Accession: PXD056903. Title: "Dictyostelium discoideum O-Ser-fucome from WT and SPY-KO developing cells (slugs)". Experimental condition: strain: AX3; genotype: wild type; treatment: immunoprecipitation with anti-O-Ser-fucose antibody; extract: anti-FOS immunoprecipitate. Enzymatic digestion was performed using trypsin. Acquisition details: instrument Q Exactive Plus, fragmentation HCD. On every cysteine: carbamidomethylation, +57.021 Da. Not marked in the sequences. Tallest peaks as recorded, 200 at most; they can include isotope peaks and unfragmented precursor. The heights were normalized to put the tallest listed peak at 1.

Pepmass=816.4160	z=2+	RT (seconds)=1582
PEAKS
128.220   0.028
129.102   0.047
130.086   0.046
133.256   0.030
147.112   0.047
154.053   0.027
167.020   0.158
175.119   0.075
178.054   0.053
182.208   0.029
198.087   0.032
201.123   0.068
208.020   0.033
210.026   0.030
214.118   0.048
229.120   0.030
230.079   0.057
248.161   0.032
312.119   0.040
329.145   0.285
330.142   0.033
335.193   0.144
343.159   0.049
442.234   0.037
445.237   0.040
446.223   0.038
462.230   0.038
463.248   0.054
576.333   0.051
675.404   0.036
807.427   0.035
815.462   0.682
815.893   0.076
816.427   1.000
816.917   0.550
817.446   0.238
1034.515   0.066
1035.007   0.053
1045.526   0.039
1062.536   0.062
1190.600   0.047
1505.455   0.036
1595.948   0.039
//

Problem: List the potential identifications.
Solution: VNDLQQDGSVIQSTK
Posterior probability: 0.99
Also possible: none found

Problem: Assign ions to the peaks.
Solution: 147.112 is y1, 248.161 is y2, 335.193 is y3, 463.248 is y4, 576.333 is y5, 675.404 is y6, 1062.536 is y10, 1190.600 is y11, 214.118 is b2, 329.145 is b3, 442.234 is b4, 129.102 is y1-H2O, 130.086 is y1-NH3, 445.237 is y4-H2O, 446.223 is y4-NH3, 1045.526 is y10-NH3, 312.119 is b3-NH3, 201.123 is int(DL-CO), 229.120 is int(DL), 230.079 is int(ND), 343.159 is int(NDL)

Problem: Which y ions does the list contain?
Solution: y1, y2, y3, y4, y5, y6, y10 and y11.